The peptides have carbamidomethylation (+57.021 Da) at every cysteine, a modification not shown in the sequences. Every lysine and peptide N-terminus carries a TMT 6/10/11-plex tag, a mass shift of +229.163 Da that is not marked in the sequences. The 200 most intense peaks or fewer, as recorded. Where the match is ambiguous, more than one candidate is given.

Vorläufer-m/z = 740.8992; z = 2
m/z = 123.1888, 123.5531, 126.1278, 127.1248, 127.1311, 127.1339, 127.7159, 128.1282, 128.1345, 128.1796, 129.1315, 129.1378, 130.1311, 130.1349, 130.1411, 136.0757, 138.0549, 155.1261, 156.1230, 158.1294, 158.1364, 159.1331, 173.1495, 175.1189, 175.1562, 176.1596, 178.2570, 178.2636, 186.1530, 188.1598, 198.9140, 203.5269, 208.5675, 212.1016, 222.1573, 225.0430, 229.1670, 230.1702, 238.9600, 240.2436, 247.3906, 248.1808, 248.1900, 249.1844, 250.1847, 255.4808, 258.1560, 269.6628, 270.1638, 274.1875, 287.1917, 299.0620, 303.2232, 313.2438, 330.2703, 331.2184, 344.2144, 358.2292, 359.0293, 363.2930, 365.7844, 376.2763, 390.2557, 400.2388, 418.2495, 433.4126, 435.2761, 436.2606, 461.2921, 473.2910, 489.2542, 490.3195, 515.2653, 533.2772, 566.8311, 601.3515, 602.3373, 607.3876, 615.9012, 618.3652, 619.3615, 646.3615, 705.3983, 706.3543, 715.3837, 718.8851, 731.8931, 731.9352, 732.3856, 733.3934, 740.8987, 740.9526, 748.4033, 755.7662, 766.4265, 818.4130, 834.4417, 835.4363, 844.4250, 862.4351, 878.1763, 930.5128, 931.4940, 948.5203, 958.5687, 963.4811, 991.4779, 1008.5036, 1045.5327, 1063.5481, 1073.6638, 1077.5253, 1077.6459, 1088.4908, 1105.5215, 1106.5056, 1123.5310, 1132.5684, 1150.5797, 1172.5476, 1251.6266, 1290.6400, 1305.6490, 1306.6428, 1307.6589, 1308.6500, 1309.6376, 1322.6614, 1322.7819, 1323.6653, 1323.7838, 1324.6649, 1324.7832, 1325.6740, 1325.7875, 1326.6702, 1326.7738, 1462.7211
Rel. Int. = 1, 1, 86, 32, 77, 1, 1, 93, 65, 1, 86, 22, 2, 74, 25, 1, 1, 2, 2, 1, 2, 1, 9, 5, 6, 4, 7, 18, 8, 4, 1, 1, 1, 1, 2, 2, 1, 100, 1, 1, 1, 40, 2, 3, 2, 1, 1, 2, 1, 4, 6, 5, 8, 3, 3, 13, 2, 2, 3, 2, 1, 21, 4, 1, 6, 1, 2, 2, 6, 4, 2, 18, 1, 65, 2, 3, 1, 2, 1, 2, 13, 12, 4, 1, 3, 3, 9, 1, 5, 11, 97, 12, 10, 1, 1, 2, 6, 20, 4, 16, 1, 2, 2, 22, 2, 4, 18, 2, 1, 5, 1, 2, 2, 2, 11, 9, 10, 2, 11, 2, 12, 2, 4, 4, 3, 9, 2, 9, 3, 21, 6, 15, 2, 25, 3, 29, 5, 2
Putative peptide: TSDLSEENK
Conf.: 99%
Alternative assignments: -
Modified residues: only the fixed ones
Molecular formula: C56[13C]8H107N13[15N]2O24
Mass error: +1.1 ppm
Matched intensity: 74%
Backbone bonds with an ion: 8 of 8
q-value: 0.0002
Annotation:
reporter: 126.1278
reporter: 127.1248
reporter: 127.1311
reporter: 127.1339
reporter: 128.1282
reporter: 128.1345
reporter: 129.1315
reporter: 129.1378
reporter: 130.1311
reporter: 130.1349
reporter: 130.1411
whole tag: 230.1702
a1: 303.2232
b1: 331.2184
y1: 376.2763
a2: 390.2557
b2-H2O: 400.2388
b2: 418.2495
y2-NH3: 473.2910
y2: 490.3195
b3-H2O: 515.2653
b3: 533.2772
y3-H2O: 601.3515
y3-NH3: 602.3373
a4: 618.3652
y3: 619.3615
b4: 646.3615
a5: 705.3983
b5-H2O: 715.3837
p-H2O^2: 731.8931
p-NH3^2: 732.3856
b5: 733.3934
p^2: 740.8987
y4: 748.4033
y5-NH3: 818.4130
a6: 834.4417
y5: 835.4363
b6-H2O: 844.4250
b6: 862.4351
y6-H2O: 930.5128
y6-NH3: 931.4940
y6: 948.5203
a7: 963.4811
b7: 991.4779
y7-H2O: 1045.5327
y7: 1063.5481
a8: 1077.5253
b8-NH3: 1088.4908
b8: 1105.5215
y8-H2O: 1132.5684
y8: 1150.5797

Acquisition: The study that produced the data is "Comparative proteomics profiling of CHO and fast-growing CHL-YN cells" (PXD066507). Sampled organism(s): Cricetulus griseus. Sample conditions: tmt channels: CHO-K1-IgG cells, CHL-YN-IgG cells, lung tissue (triplicates); fraction: 12. Enzyme: trypsin. Measured on Orbitrap Fusion Lumos (HCD).